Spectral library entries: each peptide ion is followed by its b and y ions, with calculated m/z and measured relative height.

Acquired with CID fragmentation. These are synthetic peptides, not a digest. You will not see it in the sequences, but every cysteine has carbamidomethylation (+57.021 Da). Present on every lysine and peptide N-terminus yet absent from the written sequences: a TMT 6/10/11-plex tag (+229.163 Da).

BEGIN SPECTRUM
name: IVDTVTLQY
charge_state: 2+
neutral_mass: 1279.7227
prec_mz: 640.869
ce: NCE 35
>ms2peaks
310.140 : 44 y2
343.254 : 24 b1
423.224 : 8 y3
442.323 : 12 b2
524.271 : 24 y4
623.340 : 24 y5
658.397 : 4 b4
757.466 : 76 b5
858.513 : 72 b6
971.597 : 100 b7
1099.656 : 4 b8
END SPECTRUM

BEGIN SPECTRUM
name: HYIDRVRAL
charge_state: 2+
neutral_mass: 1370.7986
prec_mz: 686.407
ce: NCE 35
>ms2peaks
229.658 : 4 y4^2
359.240 : 3 y3
367.229 : 8 b1
458.309 : 6 y4
503.296 : 1 y8^2
507.290 : 1 b6^2
530.292 : 6 b2
585.341 : 41 b7^2
614.410 : 80 y5
620.859 : 50 b8^2
643.377 : 7 b3
729.437 : 1 y6
758.403 : 100 b4
842.521 : 2 y7
914.505 : 3 b5
1005.584 : 3 y8
1013.573 : 1 b6
END SPECTRUM

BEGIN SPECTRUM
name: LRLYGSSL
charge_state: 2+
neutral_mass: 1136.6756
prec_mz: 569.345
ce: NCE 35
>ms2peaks
219.134 : 19 y2
306.166 : 8 y3
343.254 : 22 b1
363.187 : 2 y4
388.255 : 18 b4^2
416.766 : 20 b5^2
460.282 : 45 b6^2
499.355 : 16 b2
503.798 : 100 b7^2
526.251 : 25 y5
612.439 : 7 b3
639.335 : 4 y6
775.503 : 20 b4
795.436 : 17 y7
832.524 : 10 b5
919.556 : 15 b6
1006.588 : 11 b7
END SPECTRUM

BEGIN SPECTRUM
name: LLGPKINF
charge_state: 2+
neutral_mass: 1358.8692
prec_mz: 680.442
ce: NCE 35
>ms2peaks
280.129 : 1 y2
343.254 : 65 b1
424.266 : 2 y5^2
456.338 : 55 b2
484.339 : 45 b5^2
509.318 : 2 y7^2
513.360 : 33 b3
540.881 : 67 b6^2
597.902 : 69 b7^2
610.413 : 2 b4
750.471 : 3 y4
847.524 : 40 y5
904.545 : 100 y6
967.670 : 2 b5
1017.629 : 76 y7
1080.755 : 2 b6
END SPECTRUM

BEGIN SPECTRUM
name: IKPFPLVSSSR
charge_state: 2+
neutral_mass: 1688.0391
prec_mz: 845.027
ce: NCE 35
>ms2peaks
343.254 : 13 b1
436.215 : 5 y4
521.347 : 4 b5^2
535.283 : 3 y5
577.889 : 38 b6^2
627.423 : 30 b7^2
648.367 : 2 y6
670.939 : 12 b8^2
673.903 : 43 y10^2
700.512 : 71 b2
714.455 : 6 b9^2
745.420 : 19 y7
757.971 : 14 b10^2
797.565 : 5 b3
892.489 : 4 y8
944.633 : 17 b4
989.541 : 100 y9
1041.686 : 1 b5
1154.770 : 9 b6
1253.839 : 13 b7
1340.871 : 4 b8
1346.799 : 28 y10
1427.903 : 1 b9
1514.935 : 13 b10
END SPECTRUM

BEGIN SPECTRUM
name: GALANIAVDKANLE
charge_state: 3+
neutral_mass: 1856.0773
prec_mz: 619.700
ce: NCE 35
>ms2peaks
261.145 : 12 y2
375.187 : 12 y3
446.225 : 18 y4
471.313 : 47 b3
509.293 : 12 y7^2
542.350 : 12 b4
544.811 : 12 y8^2
601.353 : 53 y9^2
656.393 : 24 b5
658.375 : 12 y10^2
706.437 : 100 b10^2
741.956 : 71 b11^2
769.477 : 6 b6
798.977 : 100 b12^2
840.514 : 18 b7
855.519 : 18 b13^2
918.509 : 12 y6
1017.578 : 6 y7
END SPECTRUM

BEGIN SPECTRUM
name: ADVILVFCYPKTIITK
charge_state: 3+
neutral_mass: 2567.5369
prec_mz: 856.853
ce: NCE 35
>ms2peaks
301.207 : 9 b1
376.276 : 18 y1
416.234 : 60 b2
477.323 : 30 y2
515.303 : 34 b3
581.402 : 4 y6^2
590.407 : 31 y3
628.387 : 52 b4
629.929 : 100 y7^2
703.492 : 22 y4
711.460 : 38 y8^2
741.471 : 57 b5
791.476 : 49 y9^2
804.539 : 38 y5
840.539 : 73 b6
865.010 : 40 y10^2
883.010 : 16 b11^2
914.544 : 55 y11^2
933.534 : 20 b12^2
971.086 : 65 y12^2
987.608 : 27 b7
990.076 : 31 b13^2
1027.628 : 24 y13^2
1046.618 : 34 b14^2
1077.162 : 99 y14^2
1097.141 : 18 b15^2
1134.676 : 14 y15^2
1147.638 : 17 b8
1161.797 : 8 y6
1258.850 : 41 y7
1310.702 : 9 b9
1421.913 : 6 y8
1581.944 : 7 y9
1729.012 : 6 y10
1828.081 : 2 y11
END SPECTRUM

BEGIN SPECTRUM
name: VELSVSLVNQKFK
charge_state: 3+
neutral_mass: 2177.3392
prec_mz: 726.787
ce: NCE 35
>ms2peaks
329.239 : 24 b1
376.276 : 30 y1
440.805 : 10 y3^2
458.281 : 54 b2
504.834 : 24 y4^2
523.344 : 47 y2
561.855 : 33 y5^2
571.365 : 30 b3
611.390 : 33 y6^2
658.397 : 32 b4
667.932 : 20 y7^2
711.448 : 32 y8^2
757.466 : 22 b5
760.982 : 26 y9^2
804.498 : 63 y10^2
828.508 : 33 b11^2
844.498 : 29 b6
861.040 : 75 y11^2
880.602 : 25 y3
902.043 : 42 b12^2
925.561 : 100 y12^2
957.582 : 17 b7
1008.661 : 11 y4
1056.650 : 24 b8
1122.703 : 36 y5
1170.693 : 8 b9
1221.772 : 11 y6
1298.752 : 5 b10
1334.856 : 3 y7
1421.888 : 6 y8
1607.989 : 1 y10
END SPECTRUM

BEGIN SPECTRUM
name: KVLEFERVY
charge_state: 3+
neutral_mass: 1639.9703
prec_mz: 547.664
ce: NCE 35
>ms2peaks
182.081 : 6 y1
281.150 : 8 y2
294.218 : 30 b1^2
343.752 : 44 b2^2
400.294 : 52 b3^2
437.251 : 32 y3
464.815 : 72 b4^2
478.248 : 30 y7^2
527.782 : 18 y8^2
566.293 : 6 y4
587.428 : 6 b1
602.871 : 100 b6^2
680.921 : 4 b7^2
686.497 : 6 b2
713.362 : 36 y5
842.404 : 20 y6
955.488 : 20 y7
1054.557 : 12 y8
END SPECTRUM

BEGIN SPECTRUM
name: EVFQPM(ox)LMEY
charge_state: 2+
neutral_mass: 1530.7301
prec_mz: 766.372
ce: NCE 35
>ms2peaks
311.124 : 3 y2
359.213 : 2 b1
458.281 : 19 b2
555.248 : 1 y4
605.350 : 12 b3
702.284 : 1 y5
733.408 : 100 b4
799.336 : 74 y6
927.395 : 9 y7
1074.464 : 39 y8
1221.621 : 13 b8
END SPECTRUM

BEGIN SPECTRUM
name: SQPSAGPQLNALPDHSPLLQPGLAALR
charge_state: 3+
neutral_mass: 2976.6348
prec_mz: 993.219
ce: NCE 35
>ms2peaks
359.240 : 1 y3
445.261 : 1 b2
543.361 : 1 y5
744.420 : 1 y14^2
757.404 : 2 b6
854.457 : 2 b7
885.007 : 5 y17^2
938.578 : 11 y9
942.029 : 4 y18^2
982.516 : 7 b8
1051.662 : 5 y10
1077.081 : 12 b19^2
1095.600 : 11 b9
1111.126 : 3 y21^2
1141.111 : 28 b20^2
1148.715 : 100 y11
1175.156 : 2 y23^2
1209.642 : 10 b10
1218.148 : 4 b22^2
1218.672 : 4 y24^2
1235.747 : 39 y12
1267.198 : 16 y25^2
1280.680 : 20 b11
1310.208 : 6 b24^2
1345.727 : 4 b25^2
1372.806 : 11 y13
1393.764 : 84 b12
1402.269 : 6 b26^2
1487.833 : 4 y14
1584.886 : 74 y15
1605.843 : 12 b14
1697.970 : 4 y16
1742.902 : 1 b15
1769.007 : 2 y17
1829.934 : 1 b16
1883.050 : 2 y18
END SPECTRUM

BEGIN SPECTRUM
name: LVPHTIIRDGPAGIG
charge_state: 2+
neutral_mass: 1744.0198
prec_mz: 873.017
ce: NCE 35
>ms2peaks
343.254 : 33 b1
414.235 : 12 y5
428.238 : 1 y9^2
442.323 : 47 b2
471.256 : 8 y6
502.329 : 2 b7^2
539.375 : 3 b3
580.379 : 3 b8^2
586.283 : 26 y7
603.833 : 4 y12^2
637.893 : 19 b9^2
652.359 : 3 y13^2
666.404 : 4 b10^2
676.434 : 5 b4
701.894 : 5 y14^2
714.930 : 4 b11^2
742.384 : 14 y8
750.448 : 5 b12^2
777.482 : 5 b5
778.959 : 20 b13^2
835.501 : 33 b14^2
855.468 : 24 y9
890.566 : 2 b6
968.552 : 5 y10
1003.650 : 4 b7
1069.600 : 8 y11
1159.751 : 1 b8
1206.659 : 5 y12
1274.778 : 6 b9
1303.712 : 100 y13
1402.780 : 12 y14
END SPECTRUM

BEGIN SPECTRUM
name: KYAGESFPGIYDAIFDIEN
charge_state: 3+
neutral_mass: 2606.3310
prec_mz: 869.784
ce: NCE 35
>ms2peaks
375.187 : 2 y3
411.268 : 1 b3^2
490.214 : 2 y4
504.300 : 4 b5^2
547.816 : 12 b6^2
621.350 : 62 b7^2
637.283 : 17 y5
669.877 : 1 b8^2
698.387 : 2 b9^2
750.367 : 8 y6
754.929 : 47 b10^2
821.404 : 6 y7
836.461 : 18 b11^2
893.974 : 6 b12^2
929.493 : 35 b13^2
936.431 : 5 y8
986.035 : 100 b14^2
1059.569 : 51 b15^2
1099.494 : 10 y9
1117.083 : 47 b16^2
1173.625 : 59 b17^2
1238.146 : 8 b18^2
1241.693 : 1 b7
1366.652 : 9 y12
1513.721 : 2 y13
END SPECTRUM